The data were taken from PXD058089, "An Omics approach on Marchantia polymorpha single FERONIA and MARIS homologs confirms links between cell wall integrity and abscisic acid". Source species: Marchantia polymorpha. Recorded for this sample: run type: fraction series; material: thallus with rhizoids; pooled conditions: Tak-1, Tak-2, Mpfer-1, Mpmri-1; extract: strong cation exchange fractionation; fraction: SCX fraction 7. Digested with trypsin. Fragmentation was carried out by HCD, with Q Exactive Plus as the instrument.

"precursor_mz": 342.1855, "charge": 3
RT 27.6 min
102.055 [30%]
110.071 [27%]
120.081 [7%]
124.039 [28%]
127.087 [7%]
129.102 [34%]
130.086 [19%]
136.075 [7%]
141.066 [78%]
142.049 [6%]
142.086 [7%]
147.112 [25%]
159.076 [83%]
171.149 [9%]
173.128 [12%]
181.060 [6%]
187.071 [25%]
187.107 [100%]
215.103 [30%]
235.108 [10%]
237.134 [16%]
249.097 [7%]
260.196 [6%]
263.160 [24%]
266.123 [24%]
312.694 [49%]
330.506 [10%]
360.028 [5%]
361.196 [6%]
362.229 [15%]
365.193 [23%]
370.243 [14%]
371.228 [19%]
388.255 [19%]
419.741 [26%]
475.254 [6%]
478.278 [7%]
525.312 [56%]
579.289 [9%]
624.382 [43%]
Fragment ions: y1 147.112 | y2 260.196 | y3 388.255 | y4 525.312 | y4++ 263.160 | y5 624.382 | y5++ 312.694 | y6++ 362.229 | y7++ 419.741 | b2 187.071 | y1-H2O 129.102 | y1-NH3 130.086 | y3-H2O 370.243 | y3-NH3 371.228 | y8-H2O++ 475.254 | a2 159.076 | internal-DV-CO 187.107 | internal-DV 215.103 | internal-VH 237.134 | internal-HQ 266.123 | internal-VHQ 365.193 | internal-VHQL 478.278 | imm E 102.055 | imm H 110.071
Plausible peptides:
1. GEDVVHQLK | firm, 99%
Modifications: none
Elemental formula: C44H73N13O15
Calculated monoisotopic mass: 1023.5349 Da
Mass error: -0.2 ppm
Intensity explained: 77%
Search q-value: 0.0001
Source protein: Uncharacterized protein (Mp_5g00390, A0AAF6BDF6)
Residues: 120-128
Organism: Marchantia polymorpha
Stretches of unproven order: G1-E2